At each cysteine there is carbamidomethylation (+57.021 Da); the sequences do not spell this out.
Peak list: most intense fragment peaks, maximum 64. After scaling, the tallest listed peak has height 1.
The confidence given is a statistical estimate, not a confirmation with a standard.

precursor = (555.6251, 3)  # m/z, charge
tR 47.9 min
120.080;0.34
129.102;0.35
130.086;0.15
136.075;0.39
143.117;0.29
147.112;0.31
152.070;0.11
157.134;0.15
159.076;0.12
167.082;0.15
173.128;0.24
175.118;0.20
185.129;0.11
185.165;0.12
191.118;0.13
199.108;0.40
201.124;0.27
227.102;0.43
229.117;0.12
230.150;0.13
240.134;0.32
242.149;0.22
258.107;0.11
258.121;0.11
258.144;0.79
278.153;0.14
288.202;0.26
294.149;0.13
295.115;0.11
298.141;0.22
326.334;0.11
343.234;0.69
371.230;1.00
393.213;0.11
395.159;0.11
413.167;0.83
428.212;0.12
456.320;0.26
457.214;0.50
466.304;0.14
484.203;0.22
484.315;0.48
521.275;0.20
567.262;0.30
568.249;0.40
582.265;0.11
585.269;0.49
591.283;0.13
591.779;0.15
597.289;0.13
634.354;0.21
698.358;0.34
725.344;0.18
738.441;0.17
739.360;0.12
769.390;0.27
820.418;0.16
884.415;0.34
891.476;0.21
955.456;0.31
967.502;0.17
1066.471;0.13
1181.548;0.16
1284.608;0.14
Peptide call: LSGIIPEADAIQYM(+15.99)K, very high
PTMs: oxidation on M14
Elemental formula: C74H121N17O24S
Calculated monoisotopic mass: 1663.8491 Da
Bond coverage: 12 of 14
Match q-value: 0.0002
From protein: Pyruvate:ferredoxin oxidoreductase (nifJ, B0MBA7)
Organism: Anaerostipes caccae
Ion assignments: 147.112 = y1+ +K, 294.149 = y2+ +M(+15.99), 457.214 = y3+ +Y, 585.269 = y4+ +Q, 698.358 = y5+ +I, 769.390 = y6+ +A, 884.415 = y7+ +D, 955.456 = y8+ +A, 1181.548 = y10+ +PE, 591.283 = y10++, 201.124 = b2+ +LS, 258.144 = b3+ +G, 371.230 = b4+ +I, 484.315 = b5+ +I, 967.502 = b10+, 129.102 = y1-H2O+, 130.086 = y1-NH3+, 393.213 = y3-CH4SO+, 521.275 = y4-CH4SO+, 567.262 = y4-H2O+, 568.249 = y4-NH3+, 634.354 = y5-CH4SO+, 820.418 = y7-CH4SO+, 1066.471 = y9-H2O+, 582.265 = y10-H2O++, 240.134 = b3-H2O+, 466.304 = b5-H2O+, 173.128 = a2+, 230.150 = a3+, 343.234 = a4+, 456.320 = a5+, 157.134 = internal AI-CO, 185.129 = internal AI, 199.108 = internal PE-CO, 227.102 = internal PE, 242.149 = internal IQ, 258.107 = internal ADA, 298.141 = internal PEA, 413.167 = internal PEAD, 428.212 = internal DAIQ, 484.203 = internal PEADA, 597.289 = internal PEADAI, 136.075 = immonium Y, 591.779 = y10++ isotope

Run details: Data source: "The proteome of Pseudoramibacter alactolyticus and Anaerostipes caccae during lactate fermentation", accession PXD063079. Species listed for the study: Anaerostipes caccae and Pseudoramibacter alactolyticus. Recorded for this sample: material: cells; time: mid-exponential phase. Enzymatic digestion was performed using trypsin. MS2 spectra: HCD, acquired on Q Exactive.